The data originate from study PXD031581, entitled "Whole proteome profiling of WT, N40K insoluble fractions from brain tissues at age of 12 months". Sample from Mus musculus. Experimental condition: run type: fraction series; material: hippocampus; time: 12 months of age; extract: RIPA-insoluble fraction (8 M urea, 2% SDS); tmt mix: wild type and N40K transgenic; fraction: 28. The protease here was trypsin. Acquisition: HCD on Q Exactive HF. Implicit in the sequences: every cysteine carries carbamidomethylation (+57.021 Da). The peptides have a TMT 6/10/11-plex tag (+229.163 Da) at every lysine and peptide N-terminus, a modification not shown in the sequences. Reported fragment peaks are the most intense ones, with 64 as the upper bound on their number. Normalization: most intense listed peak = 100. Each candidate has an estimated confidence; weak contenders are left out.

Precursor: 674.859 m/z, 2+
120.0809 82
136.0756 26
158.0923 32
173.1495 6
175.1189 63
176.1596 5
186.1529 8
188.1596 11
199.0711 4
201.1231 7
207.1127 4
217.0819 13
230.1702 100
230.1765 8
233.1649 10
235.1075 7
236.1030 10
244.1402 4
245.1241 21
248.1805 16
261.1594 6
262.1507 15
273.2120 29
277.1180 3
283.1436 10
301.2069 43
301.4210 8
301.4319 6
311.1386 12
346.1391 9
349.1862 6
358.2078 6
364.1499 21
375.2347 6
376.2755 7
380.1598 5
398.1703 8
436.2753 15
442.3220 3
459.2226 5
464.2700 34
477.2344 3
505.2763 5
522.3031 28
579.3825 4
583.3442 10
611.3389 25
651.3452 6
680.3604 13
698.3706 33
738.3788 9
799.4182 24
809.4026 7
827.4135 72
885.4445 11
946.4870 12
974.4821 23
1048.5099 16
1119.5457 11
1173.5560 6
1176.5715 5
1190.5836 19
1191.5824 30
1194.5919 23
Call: AYFSEFLSR
Match probability: 99%
Alternatives: none found
Mods: only the fixed ones
Measured neutral mass: 1347.703 Da
Specificity: one end was not made by the enzyme
Ions assigned:
y1 +R: 175.1189
y2 +S: 262.1507
y3 +L: 375.2347
y4 +F: 522.3031
y5 +E: 651.3452
y6 +S: 738.3788
y7 +F: 885.4445
y8 +Y: 1048.5099
b1 +A: 301.2069
b2 +Y: 464.2700
b3 +F: 611.3389
b4 +S: 698.3706
b5 +E: 827.4135
b6 +F: 974.4821
y1-NH3: 158.0923
y2-H2O: 244.1402
y2-NH3: 245.1241
y3-NH3: 358.2078
y4-NH3: 505.2763
b4-H2O: 680.3604
b5-H2O: 809.4026
a1: 273.2120
a2: 436.2753
a3: 583.3442
a5: 799.4182
a6: 946.4870
internal SE-H2O: 199.0711
internal LS: 201.1231
internal FS-CO: 207.1127
internal SE: 217.0819
internal FL-CO: 233.1649
internal FS: 235.1075
internal FL: 261.1594
internal EF: 277.1180
internal YF-CO: 283.1436
internal YF: 311.1386
internal FSE-H2O: 346.1391
internal FSE: 364.1499
internal YFS-H2O: 380.1598
internal YFS: 398.1703
internal SEFL: 477.2344
immonium F: 120.0809
immonium Y: 136.0756
cleaved tag: 230.1702